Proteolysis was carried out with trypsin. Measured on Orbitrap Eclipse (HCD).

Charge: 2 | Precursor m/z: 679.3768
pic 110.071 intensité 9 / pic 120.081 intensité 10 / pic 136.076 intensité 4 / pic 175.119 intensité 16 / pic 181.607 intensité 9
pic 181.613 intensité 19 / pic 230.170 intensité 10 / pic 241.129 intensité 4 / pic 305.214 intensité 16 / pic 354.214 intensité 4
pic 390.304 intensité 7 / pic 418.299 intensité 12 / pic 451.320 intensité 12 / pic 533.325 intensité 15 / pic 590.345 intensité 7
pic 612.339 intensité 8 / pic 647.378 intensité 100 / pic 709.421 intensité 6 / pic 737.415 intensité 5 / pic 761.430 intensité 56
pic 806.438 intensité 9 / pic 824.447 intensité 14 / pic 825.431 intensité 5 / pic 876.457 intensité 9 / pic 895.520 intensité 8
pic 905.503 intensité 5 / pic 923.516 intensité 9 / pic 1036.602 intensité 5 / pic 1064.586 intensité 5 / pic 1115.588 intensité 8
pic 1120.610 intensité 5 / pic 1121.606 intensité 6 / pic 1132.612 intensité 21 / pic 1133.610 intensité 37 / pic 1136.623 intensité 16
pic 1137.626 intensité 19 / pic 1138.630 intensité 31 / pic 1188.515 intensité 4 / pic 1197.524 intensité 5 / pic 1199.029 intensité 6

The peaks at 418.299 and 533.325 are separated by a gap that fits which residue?
The spacing comes out at 115.026. That corresponds to aspartate (D), residue mass 115.027.

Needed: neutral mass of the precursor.
1356.739 Da, obtained as 2 × (m/z − 1.00728).

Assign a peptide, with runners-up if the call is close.
  (tmtpro)-LDGFSVLM(ox)R (prob. 99%)

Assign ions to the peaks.
647.378 [parent-CH4SO^2+], 761.430 [y7-CH4SO], 175.119 [y1], 305.214 [cleaved tag], 533.325 [b2], 824.447 [b5], 418.299 [b1], 120.081 [imm. F], 923.516 [b6], 876.457 [y8-CH4SO], 806.438 [b5-H2O], 895.520 [a6], 590.345 [b3], 390.304 [a1], 709.421 [a4], 1036.602 [b7], 905.503 [b6-H2O], 825.431 [y7], 737.415 [b4]

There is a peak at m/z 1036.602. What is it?
At m/z 1036.602 the ion is b7, which denotes the first 7 residues (LDGFSVL), charge 1+.

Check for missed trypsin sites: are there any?
No.

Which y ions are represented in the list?
y1 and y7.